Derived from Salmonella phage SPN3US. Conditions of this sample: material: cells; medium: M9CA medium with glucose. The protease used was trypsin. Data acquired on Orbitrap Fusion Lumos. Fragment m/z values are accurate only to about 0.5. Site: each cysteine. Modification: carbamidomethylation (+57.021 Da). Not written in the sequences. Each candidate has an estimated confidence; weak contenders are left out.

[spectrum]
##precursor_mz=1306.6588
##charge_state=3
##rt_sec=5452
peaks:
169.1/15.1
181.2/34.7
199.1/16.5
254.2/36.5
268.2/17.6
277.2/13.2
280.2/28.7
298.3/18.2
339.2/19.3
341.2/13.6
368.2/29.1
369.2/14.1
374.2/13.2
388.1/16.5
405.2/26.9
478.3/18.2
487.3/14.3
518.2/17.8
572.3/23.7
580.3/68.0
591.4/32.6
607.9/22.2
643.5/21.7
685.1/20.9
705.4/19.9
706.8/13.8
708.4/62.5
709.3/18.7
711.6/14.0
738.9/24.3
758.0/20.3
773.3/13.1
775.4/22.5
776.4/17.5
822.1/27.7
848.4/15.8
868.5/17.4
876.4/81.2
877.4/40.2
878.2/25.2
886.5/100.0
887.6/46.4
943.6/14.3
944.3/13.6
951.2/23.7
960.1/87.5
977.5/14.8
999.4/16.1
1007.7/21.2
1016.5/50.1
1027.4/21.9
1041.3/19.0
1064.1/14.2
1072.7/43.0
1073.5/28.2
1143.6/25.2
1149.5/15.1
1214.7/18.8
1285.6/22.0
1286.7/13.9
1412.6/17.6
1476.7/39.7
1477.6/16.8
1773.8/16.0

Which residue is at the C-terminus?
Lysine [K].

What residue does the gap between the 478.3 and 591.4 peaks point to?
The gap equals 113.1 and corresponds to leucine or isoleucine (L/I), which has a residue mass of 113.1.

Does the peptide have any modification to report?
Yes. Present: oxidation on M18 and oxidation on M34.

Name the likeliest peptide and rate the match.
RPNPDQPAPVAAATQQEM(ox)ILPTVPDDATSDAIIM(ox)AIK 99%

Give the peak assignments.
254.2 -> b2, 368.2 -> b3, 478.3 -> y4, 487.3 -> b9²⁺, 572.3 -> b11²⁺, 580.3 -> b5, 591.4 -> y5, 607.9 -> b12²⁺, 643.5 -> b13²⁺, 708.4 -> b6, 709.3 -> b6+i, 738.9 -> y14²⁺, 758.0 -> b15²⁺, 775.4 -> y7, 822.1 -> b16²⁺, 848.4 -> a8, 876.4 -> b8, 877.4 -> b8+i, 886.5 -> b17²⁺, 944.3 -> y18²⁺, 960.1 -> b18²⁺, 977.5 -> y9, 1007.7 -> b19-H2O²⁺, 1016.5 -> b19²⁺, 1064.1 -> b20-H2O²⁺, 1072.7 -> b10, 1073.5 -> b10+i, 1143.6 -> b11, 1149.5 -> y11, 1214.7 -> b12, 1285.6 -> b13, 1286.7 -> b13+i, 1476.7 -> y14, 1477.6 -> y14+i, 1773.8 -> y17